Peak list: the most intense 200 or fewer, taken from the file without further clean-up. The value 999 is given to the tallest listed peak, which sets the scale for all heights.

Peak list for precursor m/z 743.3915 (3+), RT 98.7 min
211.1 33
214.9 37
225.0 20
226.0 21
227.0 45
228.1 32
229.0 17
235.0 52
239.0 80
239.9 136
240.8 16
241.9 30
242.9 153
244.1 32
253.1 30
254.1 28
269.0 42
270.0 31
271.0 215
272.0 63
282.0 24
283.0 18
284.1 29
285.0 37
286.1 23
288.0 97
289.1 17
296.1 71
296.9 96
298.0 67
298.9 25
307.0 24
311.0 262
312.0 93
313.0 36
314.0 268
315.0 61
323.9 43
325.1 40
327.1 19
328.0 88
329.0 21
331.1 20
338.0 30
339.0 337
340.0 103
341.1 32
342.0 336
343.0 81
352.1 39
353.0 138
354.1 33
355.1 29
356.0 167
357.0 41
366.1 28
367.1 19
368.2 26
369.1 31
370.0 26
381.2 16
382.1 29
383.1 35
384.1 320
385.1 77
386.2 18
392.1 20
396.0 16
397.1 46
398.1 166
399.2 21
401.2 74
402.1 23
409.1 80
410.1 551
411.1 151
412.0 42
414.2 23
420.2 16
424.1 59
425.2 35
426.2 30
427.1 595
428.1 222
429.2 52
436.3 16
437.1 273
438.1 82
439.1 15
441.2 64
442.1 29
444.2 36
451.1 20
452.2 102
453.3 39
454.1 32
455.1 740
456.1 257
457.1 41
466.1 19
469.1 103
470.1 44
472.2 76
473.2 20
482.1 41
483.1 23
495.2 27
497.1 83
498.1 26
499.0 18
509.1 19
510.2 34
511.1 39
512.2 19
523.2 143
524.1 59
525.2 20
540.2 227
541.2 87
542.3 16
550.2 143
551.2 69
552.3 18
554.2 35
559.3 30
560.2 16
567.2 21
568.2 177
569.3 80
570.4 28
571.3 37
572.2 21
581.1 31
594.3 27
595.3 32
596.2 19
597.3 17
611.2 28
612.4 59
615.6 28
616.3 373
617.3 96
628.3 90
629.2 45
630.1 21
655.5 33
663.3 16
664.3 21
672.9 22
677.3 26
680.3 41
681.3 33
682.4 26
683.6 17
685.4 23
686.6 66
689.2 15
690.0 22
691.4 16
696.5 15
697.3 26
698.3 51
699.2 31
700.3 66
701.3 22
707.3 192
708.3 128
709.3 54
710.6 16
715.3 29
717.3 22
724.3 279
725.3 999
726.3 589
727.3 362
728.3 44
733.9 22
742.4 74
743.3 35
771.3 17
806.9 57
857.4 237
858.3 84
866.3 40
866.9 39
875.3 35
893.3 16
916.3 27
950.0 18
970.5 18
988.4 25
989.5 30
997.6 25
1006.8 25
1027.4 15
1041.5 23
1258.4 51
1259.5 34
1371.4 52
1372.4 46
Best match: AYYVGTDSKESGIIQGDLIAK, probability 90%
Chemical formula: C99H158N24O34 | Calculated monoisotopic mass: 2227.1372 Da | Bonds covered: 8 of 20 | Organism: Escherichia coli | Order taken from the database: A1-Y2, T6-Q15, I19-K21
Assignments: 235.0 [b2], 331.1 [y3], 398.1 [b3], 399.2 [b3 13C], 427.1 [y4-NH3], 428.1 [y4-NH3 13C], 444.2 [y4], 469.1 [a4], 497.1 [b4], 498.1 [b4 13C], 554.2 [b5], 559.3 [y5], 616.3 [y6], 617.3 [y6 13C], 857.4 [y8 or b8]

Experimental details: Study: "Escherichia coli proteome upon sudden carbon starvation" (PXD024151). The sample analysed here came from Escherichia coli. Sample details: material: cells. Protein cleavage by trypsin. For these measurements the instrument was LTQ Orbitrap Elite and fragmentation was done by CID. Fragment m/z values are accurate only to about 0.5.